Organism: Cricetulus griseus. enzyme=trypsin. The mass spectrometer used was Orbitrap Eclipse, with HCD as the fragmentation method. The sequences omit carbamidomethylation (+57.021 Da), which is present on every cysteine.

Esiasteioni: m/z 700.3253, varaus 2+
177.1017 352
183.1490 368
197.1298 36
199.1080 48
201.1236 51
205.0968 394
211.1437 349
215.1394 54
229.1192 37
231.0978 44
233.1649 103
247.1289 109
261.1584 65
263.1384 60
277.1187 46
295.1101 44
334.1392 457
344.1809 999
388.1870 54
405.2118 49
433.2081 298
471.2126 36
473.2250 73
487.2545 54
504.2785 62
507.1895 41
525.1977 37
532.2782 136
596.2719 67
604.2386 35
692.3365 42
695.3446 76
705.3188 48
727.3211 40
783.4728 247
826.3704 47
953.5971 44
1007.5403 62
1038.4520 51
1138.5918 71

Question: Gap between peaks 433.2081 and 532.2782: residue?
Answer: Peak-to-peak difference 99.0701; matches valine (V), residue mass 99.0684.

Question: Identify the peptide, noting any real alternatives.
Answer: GFEVVYMTEPID
Estimated confidence: 99%
Not ruled out: none

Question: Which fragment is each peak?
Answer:
344.1809	y3
334.1392	b3
205.0968	b2
183.1490	int PI-28
177.1017	a2
211.1437	int PI
433.2081	b4
532.2782	b5
247.1289	y2
695.3446	b6
473.2250	y4
504.2785	a5
263.1384	int VY
1038.4520	b9-18
405.2118	a4
705.3188	y6
826.3704	b7
277.1187	int FE
231.0978	int TE
295.1101	int YM
525.1977	int YMTE
229.1192	y2-18

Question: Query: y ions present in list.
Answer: y2, y3, y4 and y6.

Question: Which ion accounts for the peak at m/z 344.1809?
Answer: The ion at m/z 344.1809 is y3, corresponding to the last 3 residues (PID), charge 1+.

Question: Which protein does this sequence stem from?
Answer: Heat shock protein 90 alpha (cytosolic), class B member 1 (LOC100754792, A0A8C2MUK8), residues 507 to 518.